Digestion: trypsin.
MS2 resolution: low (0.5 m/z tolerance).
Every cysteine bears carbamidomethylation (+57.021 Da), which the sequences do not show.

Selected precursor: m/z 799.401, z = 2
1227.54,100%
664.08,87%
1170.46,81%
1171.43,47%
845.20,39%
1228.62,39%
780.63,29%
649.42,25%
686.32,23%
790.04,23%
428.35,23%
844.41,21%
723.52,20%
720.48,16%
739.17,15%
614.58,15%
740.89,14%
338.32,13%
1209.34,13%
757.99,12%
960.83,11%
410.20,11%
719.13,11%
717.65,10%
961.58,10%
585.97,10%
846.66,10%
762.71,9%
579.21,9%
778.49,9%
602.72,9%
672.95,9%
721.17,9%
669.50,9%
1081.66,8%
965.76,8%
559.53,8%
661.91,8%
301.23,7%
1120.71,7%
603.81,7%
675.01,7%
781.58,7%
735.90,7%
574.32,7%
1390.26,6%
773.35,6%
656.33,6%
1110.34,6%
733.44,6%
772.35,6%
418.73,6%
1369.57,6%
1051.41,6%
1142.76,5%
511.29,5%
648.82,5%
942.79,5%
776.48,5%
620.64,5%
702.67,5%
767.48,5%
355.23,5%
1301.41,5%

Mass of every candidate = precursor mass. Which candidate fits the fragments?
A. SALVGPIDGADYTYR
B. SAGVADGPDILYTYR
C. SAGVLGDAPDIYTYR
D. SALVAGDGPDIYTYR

A (SALVGPIDGADYTYR).

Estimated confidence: secure
Assignments: y2 +YR 338.32, y5 +DYT 717.65, y7 +GA 845.20, y10 +PID 1170.46, y10++ 585.97, y11 +G 1227.54, y11++ 614.58, y12++ +V 664.08, y13++ +L 720.48, b5 428.35, b5-H2O 410.20, b7-H2O 620.64, y10 M+1 1171.43, y11 M+1 1228.62